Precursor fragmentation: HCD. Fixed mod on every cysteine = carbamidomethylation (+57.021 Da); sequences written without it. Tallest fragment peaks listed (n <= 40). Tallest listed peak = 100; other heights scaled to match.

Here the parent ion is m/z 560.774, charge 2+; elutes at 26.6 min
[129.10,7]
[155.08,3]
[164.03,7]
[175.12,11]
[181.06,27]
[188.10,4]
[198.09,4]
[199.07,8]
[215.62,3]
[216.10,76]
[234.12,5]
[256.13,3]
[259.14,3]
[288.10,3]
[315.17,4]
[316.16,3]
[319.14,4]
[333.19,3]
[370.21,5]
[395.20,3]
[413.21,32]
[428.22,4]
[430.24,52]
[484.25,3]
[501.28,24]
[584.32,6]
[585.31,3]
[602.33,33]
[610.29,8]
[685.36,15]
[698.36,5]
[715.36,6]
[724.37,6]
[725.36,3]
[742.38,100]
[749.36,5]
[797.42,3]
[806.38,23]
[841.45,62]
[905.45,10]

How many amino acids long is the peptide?
The peptide is 11 residues long.

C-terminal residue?
It is arginine (R).

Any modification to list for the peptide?
Yes, the peptide carries oxidation on M5.

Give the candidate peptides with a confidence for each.
SQVGM[Oxidation]TAPGTR (0.99)

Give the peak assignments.
internal PG = 155.08, y1 = 175.12, a2 = 188.10, b2-H2O = 198.09, b2-NH3 = 199.07, b2 = 216.10, internal PGT = 256.13, y2-NH3 = 259.14, b3 = 315.17, y3-NH3 = 316.16, y3 = 333.19, y4-NH3 = 413.21, y4 = 430.24, y5-NH3 = 484.25, y5 = 501.28, y6-H2O = 584.32, y6 = 602.33, y7-CH4SO = 685.36, y8-CH4SO = 742.38, y7 = 749.36, y8 = 806.38, y9-CH4SO = 841.45, y9 = 905.45

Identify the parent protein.
Calponin-2 (CNN2, Q99439), residues 217 to 227.

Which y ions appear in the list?
y1, y3, y4, y5, y6, y7, y8 and y9.